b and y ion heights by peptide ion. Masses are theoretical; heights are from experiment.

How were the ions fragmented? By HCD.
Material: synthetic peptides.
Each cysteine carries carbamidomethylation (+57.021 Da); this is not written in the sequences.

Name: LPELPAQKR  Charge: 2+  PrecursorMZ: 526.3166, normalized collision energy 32
175.119	83	y1
211.144	110	b2
300.185	72	y5 2+
303.214	12	y2
340.187	420	b3
356.727	76	y6 2+
421.248	25	y7 2+
431.272	13	y3
453.271	76	b4
469.775	999	y8 2+
502.310	33	y4
599.362	893	y5
712.446	224	y6
749.419	3	b7
841.489	253	y7
938.542	80	y8

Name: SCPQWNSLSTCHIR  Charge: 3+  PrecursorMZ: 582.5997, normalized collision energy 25
175.119	8	y1
248.070	200	b2
387.190	13	y6 2+
425.262	5	y3
544.269	14	y9 2+
585.293	5	y4
637.309	56	y10 2+
686.340	18	y5
701.338	26	y11 2+
749.865	999	y12 2+
773.372	37	y6
886.456	15	y7
973.488	13	y8
1087.531	19	y9
1273.611	29	y10

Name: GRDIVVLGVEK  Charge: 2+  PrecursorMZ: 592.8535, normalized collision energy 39
147.113	333	y1
214.130	44	b2
271.158	10	b5 2+
276.155	240	y2
320.692	32	b6 2+
329.157	126	b3
375.224	47	y3
377.235	17	b7 2+
405.745	15	b8 2+
432.245	131	y4
442.241	70	b4
541.309	294	b5
545.329	79	y5
640.378	480	b6
644.398	46	y6
743.466	26	y7
753.462	170	b7
810.483	999	b8
856.550	10	y8
909.552	188	b9
971.577	18	y9
1038.594	125	b10

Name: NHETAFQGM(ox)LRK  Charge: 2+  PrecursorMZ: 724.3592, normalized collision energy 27
147.113	61	y1
252.109	999	b2
381.152	519	b3
482.199	203	b4
553.237	154	b5
598.808	52	y10 2+
620.355	155	y5
651.306	177	b11 2+
667.338	412	y11 2+
700.305	112	b6
748.413	165	y6
828.363	118	b7
895.482	337	y7
966.519	232	y8
1067.567	552	y9
1196.609	579	y10

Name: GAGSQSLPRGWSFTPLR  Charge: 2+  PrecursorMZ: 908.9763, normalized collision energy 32
129.066	59	b2
175.119	999	y1
186.087	49	b3
273.119	155	b4
385.256	295	y3
401.178	87	b5
486.303	107	y4
488.210	55	b6
592.794	24	b12 2+
601.294	80	b7
608.833	196	y10 2+
633.372	54	y5
665.375	97	y11 2+
708.891	79	y12 2+
716.852	32	b14 2+
720.404	99	y6
765.378	21	b15 2+
772.920	32	y13 2+
816.436	36	y14 2+
844.947	55	y15 2+
854.448	137	b9
880.466	33	y16 2+
906.483	83	y7
911.469	46	b10
963.505	278	y8
1097.549	82	b11
1184.581	61	b12
1216.659	36	y10
1331.649	85	b13
1432.697	321	b14
1642.834	176	b16

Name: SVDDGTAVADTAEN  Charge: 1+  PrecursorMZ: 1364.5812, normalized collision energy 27
133.061	27	y1
187.108	38	b2
262.103	167	y2
302.135	114	b3
333.140	120	y3
417.162	253	b4
434.188	123	y4
474.183	59	b5
549.215	128	y5
575.231	223	b6
620.252	488	y6
646.268	979	b7
719.321	415	y7
745.336	999	b8
790.358	272	y8
816.373	571	b9
891.405	58	y9
931.400	462	b10
948.427	100	y10
1032.448	414	b11
1103.485	240	b12
1178.481	75	y12
1232.528	216	b13

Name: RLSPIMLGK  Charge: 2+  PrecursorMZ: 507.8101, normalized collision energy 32
147.113	298	y1
204.134	831	y2
227.642	50	b4 2+
270.192	39	b2
284.184	20	b5 2+
317.218	344	y3
349.705	41	b6 2+
357.224	59	b3
406.247	10	b7 2+
434.757	11	b8 2+
448.259	129	y4
454.277	27	b4
561.343	5	y5
567.361	654	b5
658.396	38	y6
698.402	999	b6
745.428	20	y7
811.486	423	b7
858.512	17	y8
868.507	319	b8

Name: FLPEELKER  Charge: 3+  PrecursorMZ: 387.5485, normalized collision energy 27
175.119	36	y1
216.632	1	y3 2+
261.160	49	b2
273.174	14	y4 2+
304.162	28	y2
337.695	9	y5 2+
402.217	43	y6 2+
432.257	54	y3
450.743	999	y7 2+
507.285	30	y8 2+
545.341	72	y4
674.383	178	y5
803.426	136	y6
900.479	4	y7

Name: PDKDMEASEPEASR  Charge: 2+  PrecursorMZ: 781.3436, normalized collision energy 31
175.119	106	y1
213.087	194	b2
262.151	64	y2
333.188	208	y3
341.182	363	b3
456.209	501	b4
462.231	24	y4
559.283	994	y5
587.249	287	b5
675.304	688	y12 2+
688.326	259	y6
716.292	401	b6
732.817	292	y13 2+
775.358	754	y7
787.329	284	b7
846.395	999	y8
874.361	99	b8
975.438	725	y9
1003.404	271	b9
1106.478	609	y10
1221.505	697	y11
1229.499	16	b11
1349.600	71	y12
1464.627	40	y13

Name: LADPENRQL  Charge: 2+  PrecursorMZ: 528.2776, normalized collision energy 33
132.102	23	y1
185.128	210	b2
260.160	7	y2
300.155	145	b3
378.704	360	y6 2+
416.262	25	y3
436.217	46	y7 2+
530.305	184	y4
659.347	142	y5
756.400	999	y6
871.427	263	y7
942.464	115	y8

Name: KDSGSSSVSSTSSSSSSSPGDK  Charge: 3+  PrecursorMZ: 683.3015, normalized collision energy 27
147.113	14	y1
244.129	32	b2
319.161	48	y3
331.161	29	b3
374.677	63	b8 2+
416.214	692	y4
418.193	186	b9 2+
426.191	43	y9 2+
461.709	31	b10 2+
469.707	48	y10 2+
475.215	57	b5
512.233	70	b11 2+
513.223	105	y11 2+
555.749	129	b12 2+
562.247	55	b6
563.747	101	y12 2+
590.278	628	y6
599.265	49	b13 2+
607.263	73	y13 2+
649.279	174	b7
650.779	109	y14 2+
677.310	962	y7
686.297	31	b15 2+
748.347	526	b8
764.342	999	y8
835.379	344	b9
851.374	813	y9
922.411	230	b10
938.406	817	y10
1023.459	226	b11
1025.438	676	y11
1110.491	165	b12
1126.486	134	y12
1197.523	59	b13
1213.518	62	y13
1300.550	89	y14

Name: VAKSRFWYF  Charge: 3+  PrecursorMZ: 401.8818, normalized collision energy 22
166.086	999	y1
171.113	152	b2
329.150	75	y2
345.208	26	b6 2+
438.248	166	b7 2+
517.266	62	y7 2+
519.780	825	b8 2+
552.785	246	y8 2+
875.489	82	b7
905.430	22	y6

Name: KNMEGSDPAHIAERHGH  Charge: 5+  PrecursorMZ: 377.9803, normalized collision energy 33
156.077	999	y1
213.098	96	y2
243.145	121	b2
319.499	72	y8 3+
343.178	35	y9 3+
350.157	36	y3
353.673	67	y6 2+
374.186	198	b3
375.528	399	y10 3+
410.215	200	y7 2+
413.871	34	y11 3+
478.744	351	y8 2+
506.258	57	y4
514.263	149	y9 2+
562.789	256	y10 2+
620.302	44	y11 2+
635.301	68	y5
706.338	323	y6
819.422	231	y7
956.481	27	y8